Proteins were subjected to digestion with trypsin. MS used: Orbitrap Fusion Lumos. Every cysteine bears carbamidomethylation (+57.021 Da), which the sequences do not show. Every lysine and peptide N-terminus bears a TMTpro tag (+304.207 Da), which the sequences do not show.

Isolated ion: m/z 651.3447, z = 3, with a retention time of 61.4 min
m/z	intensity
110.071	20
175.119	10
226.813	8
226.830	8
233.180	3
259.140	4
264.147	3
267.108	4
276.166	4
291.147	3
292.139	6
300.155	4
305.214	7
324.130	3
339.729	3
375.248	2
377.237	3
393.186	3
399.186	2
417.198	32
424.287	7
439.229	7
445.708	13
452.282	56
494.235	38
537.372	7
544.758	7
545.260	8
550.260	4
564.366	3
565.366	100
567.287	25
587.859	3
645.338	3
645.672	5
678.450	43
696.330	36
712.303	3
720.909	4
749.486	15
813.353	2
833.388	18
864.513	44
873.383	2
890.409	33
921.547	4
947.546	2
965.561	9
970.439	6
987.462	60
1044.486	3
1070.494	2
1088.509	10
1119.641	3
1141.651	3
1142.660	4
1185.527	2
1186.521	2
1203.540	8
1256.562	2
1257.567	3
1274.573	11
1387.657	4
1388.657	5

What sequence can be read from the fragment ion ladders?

At charge 3+, a precursor m/z of 651.3447 gives a neutral mass of 1951.012 Da.

y ladder from the C-terminus, baseline water + proton = 19.018:
y1 175.119: +156.101 = R
y2 276.166: +101.047 = T
y3 439.229: +163.063 = Y
y4 567.287: +128.058 = Q
y5 696.330: +129.043 = E
y6 833.388: +137.058 = H
y7 890.409: +57.021 = G
y8 987.462: +97.053 = P
y9 1088.509: +101.047 = T
y10 1203.540: +115.031 = D
y11 1274.573: +71.033 = A
y12 1387.657: +113.084 = L/I
Step from the last y ion to MH+: 564.36 = a gap (could be F + L/I, after taking off the terminal +304.21, in either order)

b series | from N-terminus | start H+ (1.007):
b1 452.282: +451.275 = F with the terminal +304.21
b2 565.366: +113.084 = L/I
b3 678.450: +113.084 = L/I
b4 749.486: +71.036 = A
b5 864.513: +115.027 = D
b6 965.561: +101.048 = T
b8 1119.641: +154.080 = a gap (could be G + P, in either order)

For the matched peptide, FIIADTPGHEQYTR, the calculated mass is 1951.012 Da. The masses do not tell L from I, so that choice is not read from the ladders.

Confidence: 99%
Fragment ions: immonium H 110.071; y1 175.119; y2-NH3 259.140; int(HE) 267.108; y2 276.166; int(PGH) 292.139; int(IAD) 300.155; cleaved tag 305.214; int(GHE) 324.130; int(TPGH) 393.186; y6^2 417.198; a1 424.287; y3 439.229; y7^2 445.708; b1 452.282; y8^2 494.235; a2 537.372; y9^2 544.758; y9^2+i 545.260; y4-NH3 550.260; b2 565.366; y4 567.287; precursor-H2O^3 645.338; precursor-NH3^3 645.672; b3 678.450; y5 696.330; int(PGHEQY) 712.303; b4 749.486; y6 833.388; b5 864.513; y7-NH3 873.383; y7 890.409; b6-H2O 947.546; b6 965.561; y8-NH3 970.439; y8 987.462; y9-H2O 1070.494; y9 1088.509; b8 1119.641; y10-H2O 1185.527; y10-H2O+i 1186.521; y10 1203.540; y11-H2O 1256.562; y11-H2O+i 1257.567; y11 1274.573; y12 1387.657; y12+i 1388.657